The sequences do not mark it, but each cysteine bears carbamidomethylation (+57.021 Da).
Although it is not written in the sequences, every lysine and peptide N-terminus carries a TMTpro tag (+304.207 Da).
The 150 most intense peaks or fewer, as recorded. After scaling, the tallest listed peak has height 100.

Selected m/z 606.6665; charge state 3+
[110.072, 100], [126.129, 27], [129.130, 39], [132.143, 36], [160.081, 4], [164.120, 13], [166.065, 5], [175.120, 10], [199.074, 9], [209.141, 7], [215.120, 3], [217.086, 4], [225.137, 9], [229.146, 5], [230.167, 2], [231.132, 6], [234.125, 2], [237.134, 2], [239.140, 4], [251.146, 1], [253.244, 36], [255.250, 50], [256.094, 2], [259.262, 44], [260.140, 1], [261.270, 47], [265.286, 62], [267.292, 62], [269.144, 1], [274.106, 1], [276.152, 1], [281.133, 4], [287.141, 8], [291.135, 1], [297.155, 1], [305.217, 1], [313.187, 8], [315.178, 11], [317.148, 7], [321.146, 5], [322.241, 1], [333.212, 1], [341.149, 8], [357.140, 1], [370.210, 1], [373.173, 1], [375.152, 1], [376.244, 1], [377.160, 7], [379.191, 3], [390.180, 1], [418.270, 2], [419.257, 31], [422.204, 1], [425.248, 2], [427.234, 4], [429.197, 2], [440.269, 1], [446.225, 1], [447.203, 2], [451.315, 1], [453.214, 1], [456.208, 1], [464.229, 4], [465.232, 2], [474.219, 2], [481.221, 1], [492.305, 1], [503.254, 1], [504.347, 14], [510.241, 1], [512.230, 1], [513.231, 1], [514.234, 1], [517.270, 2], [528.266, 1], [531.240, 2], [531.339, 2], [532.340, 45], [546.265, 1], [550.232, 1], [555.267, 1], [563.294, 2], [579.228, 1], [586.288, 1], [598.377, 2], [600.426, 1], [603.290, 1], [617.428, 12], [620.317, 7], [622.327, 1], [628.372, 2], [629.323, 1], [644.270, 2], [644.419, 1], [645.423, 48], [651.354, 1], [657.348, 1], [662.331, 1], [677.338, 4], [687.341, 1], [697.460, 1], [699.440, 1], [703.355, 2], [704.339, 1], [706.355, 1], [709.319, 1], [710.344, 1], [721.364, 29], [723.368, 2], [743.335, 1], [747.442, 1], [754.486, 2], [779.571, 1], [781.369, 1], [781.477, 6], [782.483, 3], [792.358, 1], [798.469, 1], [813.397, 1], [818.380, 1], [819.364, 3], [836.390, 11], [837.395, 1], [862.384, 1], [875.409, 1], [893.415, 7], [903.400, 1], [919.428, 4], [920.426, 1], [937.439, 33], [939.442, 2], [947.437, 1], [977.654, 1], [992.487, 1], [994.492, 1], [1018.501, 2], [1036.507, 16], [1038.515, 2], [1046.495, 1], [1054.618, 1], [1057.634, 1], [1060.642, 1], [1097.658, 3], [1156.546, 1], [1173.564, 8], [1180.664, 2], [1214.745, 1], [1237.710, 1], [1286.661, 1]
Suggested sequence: NLLHVTDTGVGMTR [99%]
Modifications: only the fixed ones
Formula: C71[13C]7H133N21[15N]2O24S
Monoisotopic mass: 1816.9790 Da
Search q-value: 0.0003
Protein match: Endoplasmin (Hsp90b1, G3HQM6)
Taxon: Cricetulus griseus
Observed mass: 1816.978 Da
Fragment matches:
175.120 → y1
464.229 → y4
563.294 → y5
620.317 → y6
721.364 → y7
836.390 → y8
937.439 → y9
1036.507 → y10
1173.564 → y11
419.257 → b1
532.340 → b2
645.423 → b3
390.180 → y3-NH3
447.203 → y4-NH3
546.265 → y5-NH3
603.290 → y6-NH3
703.355 → y7-H2O
704.339 → y7-NH3
818.380 → y8-H2O
819.364 → y8-NH3
919.428 → y9-H2O
1018.501 → y10-H2O
510.241 → y10-NH3++
1156.546 → y11-NH3
1180.664 → b8-H2O
504.347 → a2
617.428 → a3
209.141 → HV-CO internal
237.134 → HV internal
373.173 → DTGV internal
375.152 → TDTG internal
110.072 → imm(H)
126.129 → reporter ion
129.130 → reporter ion
132.143 → reporter ion
465.232 → y4 iso1
837.395 → y8 iso1
920.426 → y9-H2O iso1

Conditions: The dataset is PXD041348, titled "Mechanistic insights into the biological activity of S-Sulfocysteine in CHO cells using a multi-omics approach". In terms of species, the sample is from Cricetulus griseus. Sample details: run type: fraction series; strain: CHO-K1 GS; material: cells; extract: tryptic peptides, high pH reversed-phase fraction; fraction: fraction 3. Protease: trypsin. Acquisition instrument: timsTOF Pro.